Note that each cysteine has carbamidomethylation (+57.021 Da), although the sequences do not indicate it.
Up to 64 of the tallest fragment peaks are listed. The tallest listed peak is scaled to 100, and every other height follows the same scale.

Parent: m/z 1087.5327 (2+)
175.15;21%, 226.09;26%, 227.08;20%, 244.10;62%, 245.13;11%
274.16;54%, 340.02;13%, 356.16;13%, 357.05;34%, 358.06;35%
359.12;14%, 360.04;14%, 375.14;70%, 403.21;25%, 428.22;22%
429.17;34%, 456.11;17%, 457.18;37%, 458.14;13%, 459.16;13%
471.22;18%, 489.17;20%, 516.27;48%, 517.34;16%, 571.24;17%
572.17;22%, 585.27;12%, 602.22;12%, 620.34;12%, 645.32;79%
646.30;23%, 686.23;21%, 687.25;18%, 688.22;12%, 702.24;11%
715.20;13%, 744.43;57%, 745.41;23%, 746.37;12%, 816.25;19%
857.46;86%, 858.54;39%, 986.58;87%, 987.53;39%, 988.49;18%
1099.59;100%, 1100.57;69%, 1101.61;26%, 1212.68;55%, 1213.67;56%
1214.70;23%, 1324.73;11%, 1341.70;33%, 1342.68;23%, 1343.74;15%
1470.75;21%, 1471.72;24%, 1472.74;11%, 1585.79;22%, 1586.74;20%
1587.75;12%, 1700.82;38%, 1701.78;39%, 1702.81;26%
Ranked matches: {"QDMVDDEELLELVELEVR": 0.99}
Explained intensity: 75%
Species: Trichodesmium erythraeum
Neutral mass: 2173.051 Da
Order taken from the database: Q1-D2
What each peak is:
175.15 → y(1)
274.16 → y(2)
403.21 → y(3)
516.27 → y(4)
645.32 → y(5)
744.43 → y(6)
857.46 → y(7)
986.58 → y(8)
1099.59 → y(9)
1212.68 → y(10)
1341.70 → y(11)
1470.75 → y(12)
1585.79 → y(13)
1700.82 → y(14)
244.10 → b(2)
375.14 → b(3)
1324.73 → y(11)-NH3
226.09 → b(2)-H2O
357.05 → b(3)-H2O
358.06 → b(3)-NH3
456.11 → b(4)-H2O
457.18 → b(4)-NH3
571.24 → b(5)-H2O
572.17 → b(5)-NH3
686.23 → b(6)-H2O
816.25 → b(7)-NH3
458.14 → b(4)-NH3 M+1
517.34 → y(4) M+1
646.30 → y(5) M+1
745.41 → y(6) M+1
858.54 → y(7) M+1
987.53 → y(8) M+1
1100.57 → y(9) M+1
1342.68 → y(11) M+1
1471.72 → y(12) M+1
1586.74 → y(13) M+1
1701.78 → y(14) M+1

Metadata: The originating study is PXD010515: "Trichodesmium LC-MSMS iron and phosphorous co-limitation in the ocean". The sample was obtained from Trichodesmium erythraeum IMS101. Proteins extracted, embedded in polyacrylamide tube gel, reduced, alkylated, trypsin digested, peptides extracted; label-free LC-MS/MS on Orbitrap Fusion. Experimental condition: strain: IMS101. Enzymatic digestion was performed using trypsin. MS used: Orbitrap Fusion. MS2 resolution: low (0.5 m/z tolerance).